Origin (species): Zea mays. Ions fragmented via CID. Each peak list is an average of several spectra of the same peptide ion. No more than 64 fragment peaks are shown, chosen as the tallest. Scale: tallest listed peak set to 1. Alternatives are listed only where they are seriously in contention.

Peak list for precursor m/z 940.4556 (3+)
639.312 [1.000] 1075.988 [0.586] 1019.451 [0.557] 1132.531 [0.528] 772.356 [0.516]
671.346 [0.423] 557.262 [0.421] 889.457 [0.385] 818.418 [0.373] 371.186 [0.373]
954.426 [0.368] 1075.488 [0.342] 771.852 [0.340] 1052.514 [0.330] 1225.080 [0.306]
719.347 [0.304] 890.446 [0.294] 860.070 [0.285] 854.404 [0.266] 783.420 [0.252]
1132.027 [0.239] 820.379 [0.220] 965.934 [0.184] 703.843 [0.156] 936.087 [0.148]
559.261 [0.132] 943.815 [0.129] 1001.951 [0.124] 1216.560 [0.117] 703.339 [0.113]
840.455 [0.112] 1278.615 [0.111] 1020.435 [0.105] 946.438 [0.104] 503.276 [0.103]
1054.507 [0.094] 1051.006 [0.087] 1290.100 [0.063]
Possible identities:
1. LEQWLIEN(deam)HSYQPQYAVSELNEK 0.65
2. LEQWLIENHSYQ(deam)PQYAVSELNEK 0.30
The peaks do not settle the modification site.
Matched peaks, assuming the first:
371.19	b3
503.28	y4
557.26	b4
639.31	y11^2+
703.34	y12^2+
703.84	y12^2+ iso1
719.35	y6
771.85	b12^2+
772.36	b12^2+ iso1
783.42	b6
818.42	y7
820.38	b13^2+
889.46	y8
890.45	y8 iso1
954.43	y16^2+
965.93	b15^2+
1052.51	y9
1075.49	y18^2+
1075.99	y18^2+ iso1
1132.03	y19^2+
1132.53	y19^2+ iso1
1216.56	y20-17^2+
1225.08	y20^2+